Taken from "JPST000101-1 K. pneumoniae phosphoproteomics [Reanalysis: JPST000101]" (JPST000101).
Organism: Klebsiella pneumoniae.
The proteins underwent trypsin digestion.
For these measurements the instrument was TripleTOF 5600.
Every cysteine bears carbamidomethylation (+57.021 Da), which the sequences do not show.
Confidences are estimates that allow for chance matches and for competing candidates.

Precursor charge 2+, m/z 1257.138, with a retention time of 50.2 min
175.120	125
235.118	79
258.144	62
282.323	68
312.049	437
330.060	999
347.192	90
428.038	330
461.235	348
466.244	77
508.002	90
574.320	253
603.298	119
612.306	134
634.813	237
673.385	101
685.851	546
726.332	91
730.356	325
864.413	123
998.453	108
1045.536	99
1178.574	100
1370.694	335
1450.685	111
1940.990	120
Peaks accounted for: 347.192 is y3 +AEK; 461.235 is y4 +N; 574.320 is y5 +L; 673.385 is y6 +V; 466.244 is b4; 730.356 is b6 +YT; 1178.574 is b10; 726.332 is b13^2 +TGD; 864.413 is b15^2 +YI; 258.144 is y2-18; 1045.536 is b9-18
Proposed peptide: HKAEYTPHVDTGDYIIVLNAEK - 90%
Formula: C113H173N29O36
Monoisotopic mass: 2512.2598 Da
Cleavages seen: 9 of 21
Protein's organism: Klebsiella pneumoniae
Measured neutral mass: 2512.261 Da